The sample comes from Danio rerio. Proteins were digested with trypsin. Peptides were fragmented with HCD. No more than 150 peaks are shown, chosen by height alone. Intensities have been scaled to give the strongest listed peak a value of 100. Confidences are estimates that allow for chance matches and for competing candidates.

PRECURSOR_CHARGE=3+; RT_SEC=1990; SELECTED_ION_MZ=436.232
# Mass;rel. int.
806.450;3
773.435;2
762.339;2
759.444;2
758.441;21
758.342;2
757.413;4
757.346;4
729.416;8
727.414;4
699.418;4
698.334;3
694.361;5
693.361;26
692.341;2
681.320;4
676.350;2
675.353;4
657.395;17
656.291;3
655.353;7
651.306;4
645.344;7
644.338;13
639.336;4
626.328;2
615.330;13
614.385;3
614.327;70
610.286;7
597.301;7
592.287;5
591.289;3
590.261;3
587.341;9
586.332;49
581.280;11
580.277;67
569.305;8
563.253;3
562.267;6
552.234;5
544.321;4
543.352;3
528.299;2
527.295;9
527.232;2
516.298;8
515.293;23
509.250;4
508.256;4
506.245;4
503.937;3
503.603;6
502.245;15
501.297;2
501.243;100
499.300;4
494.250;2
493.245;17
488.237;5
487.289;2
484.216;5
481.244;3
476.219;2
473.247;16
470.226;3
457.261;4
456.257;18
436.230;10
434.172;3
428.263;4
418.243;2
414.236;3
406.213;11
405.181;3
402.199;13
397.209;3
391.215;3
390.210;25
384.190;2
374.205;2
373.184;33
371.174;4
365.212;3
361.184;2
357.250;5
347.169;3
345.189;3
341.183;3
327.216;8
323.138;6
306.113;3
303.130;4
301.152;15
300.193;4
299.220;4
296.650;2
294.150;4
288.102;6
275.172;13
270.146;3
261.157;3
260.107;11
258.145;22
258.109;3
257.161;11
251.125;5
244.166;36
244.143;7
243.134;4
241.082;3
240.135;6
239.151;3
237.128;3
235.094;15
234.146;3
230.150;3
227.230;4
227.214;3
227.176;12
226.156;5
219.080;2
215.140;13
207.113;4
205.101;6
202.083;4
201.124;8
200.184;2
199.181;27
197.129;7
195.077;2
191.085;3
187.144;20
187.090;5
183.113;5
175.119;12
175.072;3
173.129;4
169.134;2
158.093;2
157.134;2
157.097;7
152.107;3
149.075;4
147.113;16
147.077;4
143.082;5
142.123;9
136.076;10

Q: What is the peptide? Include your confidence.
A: RSEQLLSSMQK, confident

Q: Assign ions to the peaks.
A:
mz,ion
501.243,b4
614.327,b5
580.277,y5
586.332,a5
373.184,b3
693.361,y6
258.145,y2-NH3
493.245,y4
147.113,y1
473.247,a4
502.245,b4 13C
275.172,y2
615.330,b5 13C
581.280,y5 13C
257.161,y2-H2O
406.213,y3
436.230,precursor+++
597.301,b5-NH3
244.143,b2
288.102,SSM-H2O internal
562.267,y5-H2O
251.125,b4++
694.361,y6 13C
484.216,b4-NH3
699.418,a6
727.414,b6
675.353,y6-H2O
345.189,a3
306.113,SSM internal
434.172,SSMQ internal
563.253,y5-NH3
806.450,y7
676.350,y6-H2O 13C
494.250,y4 13C
476.219,y4-NH3

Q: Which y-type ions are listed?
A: y1, y2, y3, y4, y5, y6 and y7.

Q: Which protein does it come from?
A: Unconventional myosin-VI (myo6b, A0A8M1N1X8), residues 907 to 917.